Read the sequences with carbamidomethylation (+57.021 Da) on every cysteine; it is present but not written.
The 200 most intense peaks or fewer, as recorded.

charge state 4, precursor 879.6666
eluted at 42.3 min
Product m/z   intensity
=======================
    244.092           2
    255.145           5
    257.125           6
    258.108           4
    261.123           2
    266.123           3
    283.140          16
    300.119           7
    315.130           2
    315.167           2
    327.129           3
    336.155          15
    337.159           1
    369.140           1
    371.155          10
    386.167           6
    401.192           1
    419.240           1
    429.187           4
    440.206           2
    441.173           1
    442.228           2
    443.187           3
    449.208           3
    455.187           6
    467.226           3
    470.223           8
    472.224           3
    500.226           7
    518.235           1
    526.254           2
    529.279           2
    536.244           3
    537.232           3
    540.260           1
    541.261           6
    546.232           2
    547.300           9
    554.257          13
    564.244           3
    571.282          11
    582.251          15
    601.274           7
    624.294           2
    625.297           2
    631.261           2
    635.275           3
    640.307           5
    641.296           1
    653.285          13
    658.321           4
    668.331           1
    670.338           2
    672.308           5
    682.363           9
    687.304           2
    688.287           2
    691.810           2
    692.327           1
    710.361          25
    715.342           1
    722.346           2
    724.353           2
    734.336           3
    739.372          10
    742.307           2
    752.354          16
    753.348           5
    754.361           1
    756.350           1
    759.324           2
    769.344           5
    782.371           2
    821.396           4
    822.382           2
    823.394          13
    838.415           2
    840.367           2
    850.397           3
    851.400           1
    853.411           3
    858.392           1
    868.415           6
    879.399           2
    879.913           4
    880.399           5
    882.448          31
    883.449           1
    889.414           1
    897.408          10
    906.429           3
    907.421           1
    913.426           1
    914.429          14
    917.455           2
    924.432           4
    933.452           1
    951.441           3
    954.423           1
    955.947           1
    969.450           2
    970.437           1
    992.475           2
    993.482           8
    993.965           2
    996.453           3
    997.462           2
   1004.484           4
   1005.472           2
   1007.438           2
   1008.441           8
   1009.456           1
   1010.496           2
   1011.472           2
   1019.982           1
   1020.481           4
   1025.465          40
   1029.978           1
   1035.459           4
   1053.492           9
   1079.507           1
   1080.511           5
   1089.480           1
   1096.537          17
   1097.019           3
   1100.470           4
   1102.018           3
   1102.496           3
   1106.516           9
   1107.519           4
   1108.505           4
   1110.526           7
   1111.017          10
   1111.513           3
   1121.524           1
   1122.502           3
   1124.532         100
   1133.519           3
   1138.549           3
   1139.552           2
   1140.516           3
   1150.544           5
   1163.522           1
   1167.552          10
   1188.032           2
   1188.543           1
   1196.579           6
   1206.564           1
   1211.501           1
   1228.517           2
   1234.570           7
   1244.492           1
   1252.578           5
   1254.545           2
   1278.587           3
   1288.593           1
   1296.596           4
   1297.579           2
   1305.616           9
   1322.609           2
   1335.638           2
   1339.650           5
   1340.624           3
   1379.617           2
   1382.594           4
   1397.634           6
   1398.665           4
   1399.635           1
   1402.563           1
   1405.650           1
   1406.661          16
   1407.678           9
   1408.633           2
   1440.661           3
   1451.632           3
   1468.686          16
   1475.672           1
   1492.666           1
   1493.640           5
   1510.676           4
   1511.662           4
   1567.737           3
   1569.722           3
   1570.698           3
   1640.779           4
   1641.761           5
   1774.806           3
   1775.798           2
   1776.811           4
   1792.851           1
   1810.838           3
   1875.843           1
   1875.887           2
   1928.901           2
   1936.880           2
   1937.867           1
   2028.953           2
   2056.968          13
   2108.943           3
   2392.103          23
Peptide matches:
* AGQEGKPNDQVPGGAPSDAVATESNQQPIAHGAYPG (confident, 99%)
PTMs: none
Calculated mass: 3514.6349 Da
Explained intensity: 54%
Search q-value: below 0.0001
From protein: RRM domain-containing protein (SMACR_00702, A0A8S8ZWS9)
Protein positions: 240-275
Organism: Sordaria macrospora
Peak annotations:
mz,ion
244.092,internal DQ
257.125,b3
258.108,internal QE
261.123,internal YP
266.123,internal AHG
283.140,internal PGGA
300.119,internal PSD
315.130,internal GQE
315.167,internal EGK
327.129,internal PND
336.155,y3
337.159,internal AHGA
369.140,b4-NH3
371.155,internal APSD
386.167,b4
419.240,internal PIAH
429.187,internal HGAY
440.206,b9-H2O^2
443.187,b5
449.208,b9^2
455.187,internal PNDQ
467.226,internal PGGAPS
470.223,internal PSDAV
541.261,internal PSDAVA
547.300,internal PIAHGA
554.257,b6-NH3
571.282,b6
601.274,y6
668.331,b7
672.308,y7
752.354,b16^2
782.371,b8
882.448,y9
883.449,y9 13C
897.408,b9
993.482,y10-NH3
997.462,a10
1007.438,b10-H2O
1008.441,b10-NH3
1010.496,y10
1025.465,b10
1080.511,b23-NH3^2
1096.537,a11
1106.516,b11-H2O
1107.519,b11-H2O 13C
1110.526,y23-H2O^2
1111.017,y23-H2O^2 13C
1111.513,y23-H2O^2 13C2
1121.524,y11-NH3
1124.532,b11
1138.549,y11
1139.552,y11 13C
1188.032,y25-NH3^2
1188.543,y25-NH3^2 13C
1196.579,y25^2
1278.587,b13
1322.609,y13-NH3
1335.638,b14
1339.650,y13
1406.661,b15
1451.632,y14-NH3
1468.686,y14
1569.722,y15
1640.779,y16
1776.811,b19
1792.851,y18-H2O
1875.887,b20
1928.901,b21-H2O
2392.103,y25

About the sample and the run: The material is from Sordaria macrospora. Sample conditions: strain: R19027 (wild type); genotype: wild type; genome: PRJNA391581; material: mycelium; time: 7 days; medium: BMM liquid medium; method: trypsin digestion, pH 8. The sample was digested using trypsin.